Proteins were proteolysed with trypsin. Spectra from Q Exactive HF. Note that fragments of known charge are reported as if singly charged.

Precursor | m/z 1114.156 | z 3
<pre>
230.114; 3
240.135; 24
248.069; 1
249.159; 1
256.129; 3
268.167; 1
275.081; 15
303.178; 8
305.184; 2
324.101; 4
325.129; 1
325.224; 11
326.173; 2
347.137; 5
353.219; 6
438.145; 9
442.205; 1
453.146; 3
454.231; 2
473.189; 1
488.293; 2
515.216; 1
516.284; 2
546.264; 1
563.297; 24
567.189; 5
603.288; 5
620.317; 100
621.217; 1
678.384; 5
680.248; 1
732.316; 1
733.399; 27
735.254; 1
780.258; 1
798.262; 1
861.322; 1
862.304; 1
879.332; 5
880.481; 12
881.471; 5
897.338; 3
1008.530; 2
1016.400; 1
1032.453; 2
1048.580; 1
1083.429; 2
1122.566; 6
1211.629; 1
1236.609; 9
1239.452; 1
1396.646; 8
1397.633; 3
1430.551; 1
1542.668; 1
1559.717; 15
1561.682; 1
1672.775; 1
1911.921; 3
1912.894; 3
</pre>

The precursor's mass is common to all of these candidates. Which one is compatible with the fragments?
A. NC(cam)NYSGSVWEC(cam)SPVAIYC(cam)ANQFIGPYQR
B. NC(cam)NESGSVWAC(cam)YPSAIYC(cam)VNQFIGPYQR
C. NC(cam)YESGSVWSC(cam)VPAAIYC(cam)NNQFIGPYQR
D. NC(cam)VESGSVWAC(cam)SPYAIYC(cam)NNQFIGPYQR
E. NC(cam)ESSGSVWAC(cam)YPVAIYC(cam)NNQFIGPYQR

C, namely NC(cam)YESGSVWSC(cam)VPAAIYC(cam)NNQFIGPYQR.

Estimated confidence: 0.99
Fragment annotation: {"y(2)": 303.178, "y(4)": 563.297, "y(5)": 620.317, "y(6)": 733.399, "y(7)": 880.481, "y(8)": 1008.530, "y(9)": 1122.566, "y(10)": 1236.609, "y(11)": 1396.646, "y(12)": 1559.717, "y(13)": 1672.775, "y(16)": 1911.921, "b(2)": 275.081, "b(3)": 438.145, "b(4)": 567.189, "b(7)": 798.262, "b(8)": 897.338, "b(9)": 1083.429, "y(4)-NH3": 546.264, "y(5)-NH3": 603.288, "y(12)-NH3": 1542.668, "b(7)-H2O": 780.258, "b(8)-H2O": 879.332, "internal PAA": 240.135, "internal SC(cam)": 248.069, "internal VPA": 268.167, "internal C(cam)Y": 324.101, "internal SC(cam)V": 347.137, "internal PAAI": 353.219, "internal C(cam)YE": 453.146, "internal PAAIY": 516.284}